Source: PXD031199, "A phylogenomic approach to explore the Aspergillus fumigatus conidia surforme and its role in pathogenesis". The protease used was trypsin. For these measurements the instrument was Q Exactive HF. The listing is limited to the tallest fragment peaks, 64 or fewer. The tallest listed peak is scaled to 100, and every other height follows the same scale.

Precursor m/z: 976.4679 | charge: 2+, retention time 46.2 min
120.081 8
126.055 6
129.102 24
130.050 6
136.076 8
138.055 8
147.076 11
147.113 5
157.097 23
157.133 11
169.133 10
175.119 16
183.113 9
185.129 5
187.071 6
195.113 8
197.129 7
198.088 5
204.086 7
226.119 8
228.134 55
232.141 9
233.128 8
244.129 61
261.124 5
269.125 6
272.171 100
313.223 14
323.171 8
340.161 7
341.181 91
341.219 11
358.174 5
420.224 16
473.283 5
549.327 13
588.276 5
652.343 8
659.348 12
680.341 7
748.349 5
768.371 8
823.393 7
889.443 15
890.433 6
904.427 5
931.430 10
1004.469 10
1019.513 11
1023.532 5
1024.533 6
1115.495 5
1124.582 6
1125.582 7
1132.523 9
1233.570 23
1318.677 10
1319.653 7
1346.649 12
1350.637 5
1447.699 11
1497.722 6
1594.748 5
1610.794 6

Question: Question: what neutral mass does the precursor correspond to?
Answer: 1950.921 Da. Working: subtract the proton mass 1.00728 from the m/z, then multiply by 2.

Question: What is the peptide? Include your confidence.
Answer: AAGGTFTLTQDTEGEQLGR (confidence 0.99)

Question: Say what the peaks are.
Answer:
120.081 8 Imm-F
126.055 6 unassigned
129.102 24 unassigned
130.050 6 unassigned
136.076 8 unassigned
138.055 8 unassigned
147.076 11 unassigned
147.113 5 unassigned
157.097 23 unassigned
157.133 11 unassigned
169.133 10 unassigned
175.119 16 y1+
183.113 9 unassigned
185.129 5 unassigned
187.071 6 unassigned
195.113 8 unassigned
197.129 7 unassigned
198.088 5 unassigned
204.086 7 unassigned
226.119 8 unassigned
228.134 55 unassigned
232.141 9 y2+
233.128 8 unassigned
244.129 61 unassigned
261.124 5 unassigned
269.125 6 unassigned
272.171 100 unassigned
313.223 14 unassigned
323.171 8 unassigned
340.161 7 b5-H2O+
341.181 91 unassigned
341.219 11 unassigned
358.174 5 b5+
420.224 16 unassigned
473.283 5 y4+
549.327 13 unassigned
588.276 5 b7-H2O+
652.343 8 unassigned
659.348 12 y6+
680.341 7 unassigned
748.349 5 unassigned
768.371 8 unassigned
823.393 7 unassigned
889.443 15 y8+
890.433 6 unassigned
904.427 5 unassigned
931.430 10 unassigned
1004.469 10 y9+
1019.513 11 unassigned
1023.532 5 unassigned
1024.533 6 unassigned
1115.495 5 y10-NH3+
1124.582 6 unassigned
1125.582 7 unassigned
1132.523 9 y10+
1233.570 23 y11+
1318.677 10 unassigned
1319.653 7 unassigned
1346.649 12 y12+
1350.637 5 b14+
1447.699 11 y13+
1497.722 6 unassigned
1594.748 5 y14+
1610.794 6 unassigned